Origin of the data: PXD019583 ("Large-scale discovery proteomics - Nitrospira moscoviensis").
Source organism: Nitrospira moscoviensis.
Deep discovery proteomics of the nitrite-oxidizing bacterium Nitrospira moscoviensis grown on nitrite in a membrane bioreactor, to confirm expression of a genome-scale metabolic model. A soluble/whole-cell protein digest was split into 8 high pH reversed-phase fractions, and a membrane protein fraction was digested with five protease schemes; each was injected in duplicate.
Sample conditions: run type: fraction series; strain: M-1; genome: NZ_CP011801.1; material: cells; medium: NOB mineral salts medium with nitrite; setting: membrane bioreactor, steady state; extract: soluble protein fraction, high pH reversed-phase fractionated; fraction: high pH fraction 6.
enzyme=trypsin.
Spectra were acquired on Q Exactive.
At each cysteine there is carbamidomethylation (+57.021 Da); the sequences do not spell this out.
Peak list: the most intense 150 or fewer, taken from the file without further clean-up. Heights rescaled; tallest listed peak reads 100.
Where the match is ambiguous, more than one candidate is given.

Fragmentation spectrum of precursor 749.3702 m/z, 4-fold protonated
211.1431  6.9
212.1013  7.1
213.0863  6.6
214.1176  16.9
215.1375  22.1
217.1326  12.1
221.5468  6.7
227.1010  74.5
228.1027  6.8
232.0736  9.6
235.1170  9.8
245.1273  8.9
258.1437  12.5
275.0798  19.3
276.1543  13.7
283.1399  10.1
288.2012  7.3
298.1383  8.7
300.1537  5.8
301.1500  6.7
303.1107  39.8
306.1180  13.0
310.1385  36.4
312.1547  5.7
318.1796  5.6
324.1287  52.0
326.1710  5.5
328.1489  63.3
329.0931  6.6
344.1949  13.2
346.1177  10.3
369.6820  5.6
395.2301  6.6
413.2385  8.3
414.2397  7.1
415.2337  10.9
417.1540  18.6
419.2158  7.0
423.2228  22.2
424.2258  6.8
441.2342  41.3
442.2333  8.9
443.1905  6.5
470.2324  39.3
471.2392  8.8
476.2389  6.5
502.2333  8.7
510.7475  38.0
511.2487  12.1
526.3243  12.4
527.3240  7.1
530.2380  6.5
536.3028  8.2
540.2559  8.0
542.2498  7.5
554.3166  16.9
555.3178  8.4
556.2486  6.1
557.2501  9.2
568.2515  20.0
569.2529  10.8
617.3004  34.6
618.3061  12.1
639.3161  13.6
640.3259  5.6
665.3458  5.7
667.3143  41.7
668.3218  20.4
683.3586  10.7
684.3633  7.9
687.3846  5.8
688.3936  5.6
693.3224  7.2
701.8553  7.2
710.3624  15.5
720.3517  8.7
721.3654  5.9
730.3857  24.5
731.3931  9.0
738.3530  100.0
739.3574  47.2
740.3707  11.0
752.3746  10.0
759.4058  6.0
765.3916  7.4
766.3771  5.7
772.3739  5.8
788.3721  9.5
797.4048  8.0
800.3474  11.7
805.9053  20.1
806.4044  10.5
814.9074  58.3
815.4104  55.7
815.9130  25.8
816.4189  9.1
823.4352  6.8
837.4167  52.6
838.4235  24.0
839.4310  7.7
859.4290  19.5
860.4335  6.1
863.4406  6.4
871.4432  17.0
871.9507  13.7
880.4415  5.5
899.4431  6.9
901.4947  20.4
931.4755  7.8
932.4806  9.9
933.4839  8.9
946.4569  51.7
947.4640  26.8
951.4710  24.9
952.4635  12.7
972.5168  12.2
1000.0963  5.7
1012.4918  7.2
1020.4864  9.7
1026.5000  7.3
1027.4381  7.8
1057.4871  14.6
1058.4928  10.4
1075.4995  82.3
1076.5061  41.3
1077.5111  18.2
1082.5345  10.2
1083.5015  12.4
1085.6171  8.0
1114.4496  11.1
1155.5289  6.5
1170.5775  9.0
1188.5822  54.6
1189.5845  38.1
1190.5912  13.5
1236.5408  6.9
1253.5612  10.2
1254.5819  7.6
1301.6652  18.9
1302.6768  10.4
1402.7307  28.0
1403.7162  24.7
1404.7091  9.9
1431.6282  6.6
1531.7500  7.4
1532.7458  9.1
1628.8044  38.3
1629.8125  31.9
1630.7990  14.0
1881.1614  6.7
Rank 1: ADHPFVAVNCAAIPETLIESELFGHEK (very high, 99%)
Modified residues: only the fixed ones
Molecular formula: C134H204N34O42S
Theoretical neutral mass: 2993.4593 Da
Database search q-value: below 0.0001
From protein: Nitrogen assimilation regulatory protein NtrX (ntrX, A0A0K2G9K9)
Measured neutral mass: 2993.452 Da
Residues the ladder does not order: A1-H3, P4-F5, G24-H25, E26-K27
Ion assignments: 276.1543 y2 +EK, 470.2324 y4 +GH, 617.3004 y5 +F, 730.3857 y6 +L, 859.4290 y7 +E, 946.4569 y8 +S, 1075.4995 y9 +E, 1188.5822 y10 +I, 1301.6652 y11 +L, 1402.7307 y12 +T, 701.8553 y12++, 1531.7500 y13 +E, 766.3771 y13++, 1628.8044 y14 +P, 814.9074 y14++, 871.4432 y15++ +I, 324.1287 b3 +ADH, 568.2515 b5 +PF, 667.3143 b6 +V, 738.3530 b7 +A, 369.6820 b7++, 837.4167 b8 +V, 419.2158 b8++, 951.4710 b9 +N, 476.2389 b9++, 556.2486 b10++ +C, 1253.5612 b12 +AA, 258.1437 y2-H2O, 300.1537 y5-H2O++, 1057.4871 y9-H2O, 1170.5775 y10-H2O, 805.9053 y14-H2O++, 306.1180 b3-H2O, 720.3517 b7-H2O, 1236.5408 b12-NH3, 788.3721 b15-NH3++, 540.2559 a5, 710.3624 a7, 211.1431 internal-IP, 214.1176 internal-VN, 215.1375 internal-TL, 217.1326 internal-PF-CO, 227.1010 internal-PE, 232.0736 internal-CA, 235.1170 internal-HP, 245.1273 internal-PF, 275.0798 internal-NC, 303.1107 internal-CAA, 310.1385 internal-PET-H2O, 318.1796 internal-FVA, 328.1489 internal-PET, 344.1949 internal-PFV, 346.1177 internal-NCA, 415.2337 internal-PFVA, 417.1540 internal-NCAA, 441.2342 internal-IPET, 554.3166 internal-PETLI, 683.3586 internal-PETLIE, 228.1027 internal-PE isotope, 442.2333 internal-IPET isotope, 471.2392 y4 isotope, 555.3178 internal-PETLI isotope, 569.2529 b5 isotope, 618.3061 y5 isotope, 668.3218 b6 isotope, 684.3633 internal-PETLIE isotope, 731.3931 y6 isotope, 739.3574 b7 isotope, 806.4044 y14-H2O++ isotope, 815.4104 y14++ isotope, 815.9130 y14++ 2nd isotope, 816.4189 y14++ 3rd isotope, 838.4235 b8 isotope, 839.4310 b8 2nd isotope, 860.4335 y7 isotope, 871.9507 y15++ isotope, 947.4640 y8 isotope, 1058.4928 y9-H2O isotope, 1076.5061 y9 isotope, 1077.5111 y9 2nd isotope, 1189.5845 y10 isotope, 1190.5912 y10 2nd isotope, 1302.6768 y11 isotope, 1532.7458 y13 isotope, 1629.8125 y14 isotope